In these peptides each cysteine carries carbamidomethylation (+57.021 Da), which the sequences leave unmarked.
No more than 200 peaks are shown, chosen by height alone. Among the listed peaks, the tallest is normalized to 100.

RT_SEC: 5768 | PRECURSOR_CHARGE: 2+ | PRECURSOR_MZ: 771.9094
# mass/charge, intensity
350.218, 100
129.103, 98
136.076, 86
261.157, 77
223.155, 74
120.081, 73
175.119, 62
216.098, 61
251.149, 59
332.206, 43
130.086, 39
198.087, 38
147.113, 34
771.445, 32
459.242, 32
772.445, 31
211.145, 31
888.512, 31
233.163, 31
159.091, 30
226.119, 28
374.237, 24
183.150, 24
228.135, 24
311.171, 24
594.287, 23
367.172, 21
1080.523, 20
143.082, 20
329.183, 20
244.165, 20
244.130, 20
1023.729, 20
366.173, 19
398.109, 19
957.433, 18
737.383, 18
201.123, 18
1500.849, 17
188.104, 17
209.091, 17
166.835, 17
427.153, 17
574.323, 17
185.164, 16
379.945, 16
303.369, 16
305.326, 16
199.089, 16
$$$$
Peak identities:
y_1 +K 147.113
y_2 +N 261.157
y_3 +L 374.237
y_5 +AE 574.323
y_6 +Y 737.383
y_9 +DID 1080.523
b_3 +VIH 350.218
y_1-H2O 129.103
y_1-NH3 130.086
y_2-NH3 244.130
b_3-H2O 332.206
a_2 185.164
imm Y 136.076
Sequence: VIHIDIDYAELNK, very strong, 99%
Modified residues: none
Molecular formula: C70H111N17O22
Theoretical neutral mass: 1541.8090 Da
Bond coverage: 7 of 12
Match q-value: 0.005
Protein: Acetolactate synthase (ilvG, B4F1U0)
Protein positions: 291-303
Species: Proteus mirabilis
Precursor neutral mass: 1541.804 Da
Residues whose order the peaks leave open: V1-H3, D5-D7, A9-E10

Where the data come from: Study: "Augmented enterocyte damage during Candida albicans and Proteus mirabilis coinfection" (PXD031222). The study covers Candida albicans and Proteus mirabilis HI4320. Recorded for this sample: strain: HI4320; medium: KBM cell culture medium; treatment: none (unconditioned medium); time: 5 h. The protease here was trypsin. Data acquired on Q Exactive HF.